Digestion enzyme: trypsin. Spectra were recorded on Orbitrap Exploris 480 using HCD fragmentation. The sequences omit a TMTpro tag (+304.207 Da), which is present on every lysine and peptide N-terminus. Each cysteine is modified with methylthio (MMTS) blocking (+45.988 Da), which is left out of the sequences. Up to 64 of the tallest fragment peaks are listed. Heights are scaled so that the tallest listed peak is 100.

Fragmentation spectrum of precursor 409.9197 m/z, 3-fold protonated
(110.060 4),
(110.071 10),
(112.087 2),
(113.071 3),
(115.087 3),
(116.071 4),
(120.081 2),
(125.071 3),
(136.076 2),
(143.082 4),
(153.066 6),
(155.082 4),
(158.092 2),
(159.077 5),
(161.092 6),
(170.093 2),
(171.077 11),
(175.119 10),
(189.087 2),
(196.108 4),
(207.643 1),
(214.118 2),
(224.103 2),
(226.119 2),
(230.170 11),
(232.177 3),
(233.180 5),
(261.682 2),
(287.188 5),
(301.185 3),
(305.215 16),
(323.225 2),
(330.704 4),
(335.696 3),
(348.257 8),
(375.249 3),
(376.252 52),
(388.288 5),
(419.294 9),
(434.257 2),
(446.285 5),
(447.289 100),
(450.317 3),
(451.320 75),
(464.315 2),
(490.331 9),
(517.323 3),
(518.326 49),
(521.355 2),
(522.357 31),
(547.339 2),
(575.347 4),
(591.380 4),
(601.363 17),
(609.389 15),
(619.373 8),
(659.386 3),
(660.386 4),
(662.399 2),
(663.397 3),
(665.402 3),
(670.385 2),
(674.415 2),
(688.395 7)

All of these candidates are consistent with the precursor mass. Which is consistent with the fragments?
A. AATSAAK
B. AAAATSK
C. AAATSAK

C

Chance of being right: 0.99
Identified fragments: {"447.289": "b2", "451.320": "y1", "376.252": "b1", "518.326": "b3", "522.357": "y2", "601.363": "b4-H2O", "305.215": "intact tag", "609.389": "y3", "171.077": "int. TS-H2O", "490.331": "a3", "419.294": "a2", "619.373": "b4", "348.257": "a1", "688.395": "b5-H2O", "161.092": "int. TS-CO", "159.077": "int. SA", "143.082": "int. AA", "591.380": "y3-H2O", "115.087": "int. AA-CO", "189.087": "int. TS", "261.682": "y2++"}